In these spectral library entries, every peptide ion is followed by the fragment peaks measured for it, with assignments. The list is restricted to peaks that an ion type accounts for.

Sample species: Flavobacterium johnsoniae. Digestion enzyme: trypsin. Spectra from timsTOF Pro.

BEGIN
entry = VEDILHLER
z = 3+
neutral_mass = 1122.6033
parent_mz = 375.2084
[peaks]
554.305 / 100 <y4>
417.248 / 72 <y3>
667.389 / 68 <y5>
537.277 / 25 <y4-NH3>
780.470 / 16 <y6>
304.162 / 11 <y2>
277.656 / 7 <y4(2+)>
364.236 / 7 <internal ILH>
245.079 / 7 <internal ED>
763.443 / 4 <y6-NH3>
448.258 / 4 <y7(2+)>
493.279 / 4 <internal LHLE>
895.490 / 3 <y7>
243.132 / 3 <internal LE>
286.147 / 3 <y2-H2O>
251.152 / 3 <internal LH>
380.191 / 2 <internal HLE>
344.146 / 2 <b3>
400.226 / 2 <y3-NH3>
334.197 / 1 <y5(2+)>
END
Match probability: 0.99

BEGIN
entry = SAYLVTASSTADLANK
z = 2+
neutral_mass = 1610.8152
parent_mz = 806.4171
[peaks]
1078.544 / 100 <y11>
435.223 / 61 <b4>
906.447 / 50 <y9>
977.501 / 47 <y10>
819.431 / 29 <y8>
1177.615 / 25 <y12>
636.848 / 24 <y13-H2O(2+)>
322.137 / 23 <b3>
617.330 / 19 <b6-H2O>
1290.685 / 19 <y13>
753.897 / 14 <y15-H2O(2+)>
631.341 / 13 <y6>
1060.519 / 12 <y11-H2O>
727.391 / 11 <y14(2+)>
534.302 / 10 <b5>
635.338 / 9 <b6>
506.302 / 9 <a5>
718.867 / 5 <y14-NH3(2+)>
797.907 / 3 <precursor-NH3(2+)>
END
Match probability: 0.99

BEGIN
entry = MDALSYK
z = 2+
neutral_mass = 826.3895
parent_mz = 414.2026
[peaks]
397.207 / 100 <y3>
696.359 / 65 <y6>
310.173 / 59 <y2>
510.294 / 26 <y4>
678.344 / 19 <y6-H2O>
563.315 / 9 <y5-H2O>
293.145 / 8 <y2-NH3>
END
Match probability: 0.85